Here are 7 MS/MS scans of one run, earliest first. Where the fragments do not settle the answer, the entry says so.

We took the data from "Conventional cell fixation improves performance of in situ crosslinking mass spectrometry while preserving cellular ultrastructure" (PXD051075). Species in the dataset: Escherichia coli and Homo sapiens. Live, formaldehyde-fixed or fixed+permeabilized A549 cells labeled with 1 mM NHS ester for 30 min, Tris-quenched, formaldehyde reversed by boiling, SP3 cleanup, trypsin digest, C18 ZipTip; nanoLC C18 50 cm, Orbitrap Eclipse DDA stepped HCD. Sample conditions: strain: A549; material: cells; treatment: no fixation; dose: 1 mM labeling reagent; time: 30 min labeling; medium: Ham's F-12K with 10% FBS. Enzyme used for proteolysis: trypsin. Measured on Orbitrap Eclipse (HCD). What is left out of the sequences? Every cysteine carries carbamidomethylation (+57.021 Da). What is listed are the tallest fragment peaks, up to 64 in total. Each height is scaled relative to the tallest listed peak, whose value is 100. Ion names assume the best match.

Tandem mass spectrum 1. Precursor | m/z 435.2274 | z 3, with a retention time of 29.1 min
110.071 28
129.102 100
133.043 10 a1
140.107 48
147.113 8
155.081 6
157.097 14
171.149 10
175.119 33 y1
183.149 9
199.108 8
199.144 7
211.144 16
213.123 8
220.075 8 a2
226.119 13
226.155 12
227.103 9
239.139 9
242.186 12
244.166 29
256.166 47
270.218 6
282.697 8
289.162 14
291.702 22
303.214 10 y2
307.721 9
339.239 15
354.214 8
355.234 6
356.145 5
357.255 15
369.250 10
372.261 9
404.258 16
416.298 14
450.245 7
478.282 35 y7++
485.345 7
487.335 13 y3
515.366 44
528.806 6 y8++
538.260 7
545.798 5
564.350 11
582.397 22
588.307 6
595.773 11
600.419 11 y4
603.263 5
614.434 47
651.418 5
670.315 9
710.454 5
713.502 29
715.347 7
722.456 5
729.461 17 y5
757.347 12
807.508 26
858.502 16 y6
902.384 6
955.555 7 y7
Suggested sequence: CSTPEEIK[+56.0262]KR (fairly high, 85%); alternatively CSTPEEIKK[+56.0262]R (very low, 5%)
Too few site-determining ions to place the modification firmly.
Monoisotopic mass: 1302.6602 Da; Protein match: Destrin (DSTN, P60981); Organism: Homo sapiens; Precursor neutral mass: 1302.660 Da

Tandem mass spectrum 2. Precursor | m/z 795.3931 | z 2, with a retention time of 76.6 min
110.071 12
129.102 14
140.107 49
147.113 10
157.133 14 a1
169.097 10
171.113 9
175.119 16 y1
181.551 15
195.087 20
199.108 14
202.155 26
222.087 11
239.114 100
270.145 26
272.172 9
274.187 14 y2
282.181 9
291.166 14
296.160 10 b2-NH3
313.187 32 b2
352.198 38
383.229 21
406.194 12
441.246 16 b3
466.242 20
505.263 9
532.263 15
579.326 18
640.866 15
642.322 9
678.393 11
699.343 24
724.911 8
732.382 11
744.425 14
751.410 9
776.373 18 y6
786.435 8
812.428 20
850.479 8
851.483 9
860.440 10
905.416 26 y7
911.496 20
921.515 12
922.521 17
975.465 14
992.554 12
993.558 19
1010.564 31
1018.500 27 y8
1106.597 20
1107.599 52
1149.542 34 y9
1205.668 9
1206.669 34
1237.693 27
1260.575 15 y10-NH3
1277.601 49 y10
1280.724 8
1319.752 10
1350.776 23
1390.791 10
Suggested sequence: K[+56.0262]QQMLENQMEVR (fairly high, 85%)
Monoisotopic mass: 1588.7701 Da; Protein match: Spectrin beta chain, non-erythrocytic 1 (SPTBN1, Q01082); Organism: Homo sapiens; Precursor neutral mass: 1588.772 Da

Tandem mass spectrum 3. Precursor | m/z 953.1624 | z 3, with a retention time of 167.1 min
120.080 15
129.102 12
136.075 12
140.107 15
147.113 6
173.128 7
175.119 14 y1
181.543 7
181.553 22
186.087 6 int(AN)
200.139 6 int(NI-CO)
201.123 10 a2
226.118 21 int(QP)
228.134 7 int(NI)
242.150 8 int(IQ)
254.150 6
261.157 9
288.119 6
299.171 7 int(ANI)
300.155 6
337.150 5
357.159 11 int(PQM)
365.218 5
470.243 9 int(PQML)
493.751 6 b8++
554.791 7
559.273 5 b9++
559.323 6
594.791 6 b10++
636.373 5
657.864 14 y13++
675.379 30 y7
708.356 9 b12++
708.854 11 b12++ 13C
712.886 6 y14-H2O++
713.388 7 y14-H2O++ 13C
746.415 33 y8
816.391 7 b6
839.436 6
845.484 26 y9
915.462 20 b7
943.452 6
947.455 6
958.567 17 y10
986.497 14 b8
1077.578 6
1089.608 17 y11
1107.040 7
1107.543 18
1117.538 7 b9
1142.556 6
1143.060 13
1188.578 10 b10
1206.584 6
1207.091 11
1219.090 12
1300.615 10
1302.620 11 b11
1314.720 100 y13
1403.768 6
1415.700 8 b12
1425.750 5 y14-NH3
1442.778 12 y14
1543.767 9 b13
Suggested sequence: DLDKCK[+56.0262]VAMANIQPQMLVAGATSIAR (medium, 65%); alternatively DLDK[+56.0262]CKVAMANIQPQMLVAGATSIAR (very low, 25%)
Too few site-determining ions to place the modification firmly.
Protein match: Vinculin (VCL, P18206); Organism: Homo sapiens; Precursor neutral mass: 2856.465 Da

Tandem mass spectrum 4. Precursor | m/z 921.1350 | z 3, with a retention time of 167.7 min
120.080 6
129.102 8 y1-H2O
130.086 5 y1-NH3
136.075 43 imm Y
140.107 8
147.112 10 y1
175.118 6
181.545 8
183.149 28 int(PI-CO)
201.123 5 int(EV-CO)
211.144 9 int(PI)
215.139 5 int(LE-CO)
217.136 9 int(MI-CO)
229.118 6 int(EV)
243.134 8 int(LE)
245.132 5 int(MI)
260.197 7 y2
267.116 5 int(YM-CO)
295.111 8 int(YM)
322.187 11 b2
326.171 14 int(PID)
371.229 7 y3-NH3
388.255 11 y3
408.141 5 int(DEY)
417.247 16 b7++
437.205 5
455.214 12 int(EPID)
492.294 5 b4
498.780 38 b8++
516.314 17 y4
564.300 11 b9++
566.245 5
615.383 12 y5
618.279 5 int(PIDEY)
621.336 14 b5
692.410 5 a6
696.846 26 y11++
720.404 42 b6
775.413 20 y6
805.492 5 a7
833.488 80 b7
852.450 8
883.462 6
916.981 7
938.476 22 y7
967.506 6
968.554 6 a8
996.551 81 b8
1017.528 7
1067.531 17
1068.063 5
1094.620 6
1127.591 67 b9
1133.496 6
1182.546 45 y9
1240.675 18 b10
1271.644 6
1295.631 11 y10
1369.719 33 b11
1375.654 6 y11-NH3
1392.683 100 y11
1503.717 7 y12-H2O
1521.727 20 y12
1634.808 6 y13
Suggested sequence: K[+56.0262]HGLEVIYMIEPIDEYCVQQLK (fairly high, 85%)
Monoisotopic mass: 2760.3867 Da; Protein match: Heat shock protein HSP 90-alpha (HSP90AA1, P07900); Organism: Homo sapiens; Precursor neutral mass: 2760.383 Da

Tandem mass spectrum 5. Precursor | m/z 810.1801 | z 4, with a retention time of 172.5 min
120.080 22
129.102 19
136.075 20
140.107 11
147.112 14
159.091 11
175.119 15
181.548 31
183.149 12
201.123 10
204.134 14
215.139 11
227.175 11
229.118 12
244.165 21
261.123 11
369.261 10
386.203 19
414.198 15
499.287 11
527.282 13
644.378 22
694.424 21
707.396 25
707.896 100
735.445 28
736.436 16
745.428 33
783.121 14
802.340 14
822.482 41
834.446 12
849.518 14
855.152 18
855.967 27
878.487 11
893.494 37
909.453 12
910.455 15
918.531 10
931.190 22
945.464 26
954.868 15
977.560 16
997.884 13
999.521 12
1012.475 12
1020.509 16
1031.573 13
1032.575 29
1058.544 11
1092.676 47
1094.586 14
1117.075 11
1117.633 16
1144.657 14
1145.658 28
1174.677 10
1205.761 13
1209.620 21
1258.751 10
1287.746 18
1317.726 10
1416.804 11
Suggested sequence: not identified
Precursor neutral mass: 3236.691 Da

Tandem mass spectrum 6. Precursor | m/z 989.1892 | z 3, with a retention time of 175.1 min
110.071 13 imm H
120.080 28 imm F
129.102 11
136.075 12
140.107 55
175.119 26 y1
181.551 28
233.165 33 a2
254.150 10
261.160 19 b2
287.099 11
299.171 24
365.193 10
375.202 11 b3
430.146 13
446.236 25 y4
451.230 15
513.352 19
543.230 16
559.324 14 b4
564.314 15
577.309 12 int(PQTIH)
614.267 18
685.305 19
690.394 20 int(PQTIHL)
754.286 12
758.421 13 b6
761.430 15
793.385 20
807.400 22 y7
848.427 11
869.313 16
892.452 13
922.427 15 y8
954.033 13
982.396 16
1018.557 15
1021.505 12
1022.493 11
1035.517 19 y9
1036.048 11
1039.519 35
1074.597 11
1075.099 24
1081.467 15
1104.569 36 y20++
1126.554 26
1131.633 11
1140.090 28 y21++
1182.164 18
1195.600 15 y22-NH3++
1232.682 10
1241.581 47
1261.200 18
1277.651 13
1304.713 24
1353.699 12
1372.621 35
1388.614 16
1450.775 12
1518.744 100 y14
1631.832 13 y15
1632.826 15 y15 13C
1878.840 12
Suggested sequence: FLNK[+56.0262]QAPQTIHLPSGEILDVFDAAER (fairly high, 90%)
Monoisotopic mass: 2964.5345 Da; Protein match: Cytoplasmic aconitate hydratase (ACO1, P21399); Organism: Homo sapiens; Precursor neutral mass: 2964.546 Da

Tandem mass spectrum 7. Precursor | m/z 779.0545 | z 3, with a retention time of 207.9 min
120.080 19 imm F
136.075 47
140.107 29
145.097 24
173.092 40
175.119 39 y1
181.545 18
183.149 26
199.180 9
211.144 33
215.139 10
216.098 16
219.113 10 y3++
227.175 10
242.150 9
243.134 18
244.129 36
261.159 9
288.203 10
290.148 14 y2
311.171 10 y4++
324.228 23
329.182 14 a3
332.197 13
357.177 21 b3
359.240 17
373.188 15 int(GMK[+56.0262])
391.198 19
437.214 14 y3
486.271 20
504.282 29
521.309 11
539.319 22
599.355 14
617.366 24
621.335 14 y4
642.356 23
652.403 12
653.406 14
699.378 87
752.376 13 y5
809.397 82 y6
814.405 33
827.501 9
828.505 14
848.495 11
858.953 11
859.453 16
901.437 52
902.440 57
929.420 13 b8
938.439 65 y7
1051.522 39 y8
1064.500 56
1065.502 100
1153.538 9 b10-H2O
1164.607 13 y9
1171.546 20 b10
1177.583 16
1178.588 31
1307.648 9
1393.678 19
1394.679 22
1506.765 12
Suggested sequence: DGK[+56.0262]TLNDELEIIEGMK[+56.0262]FDR (fairly high, 90%)
Monoisotopic mass: 2334.1413 Da; Protein match: 60 kDa heat shock protein, mitochondrial (HSPD1, P10809); Organism: Homo sapiens; Precursor neutral mass: 2334.142 Da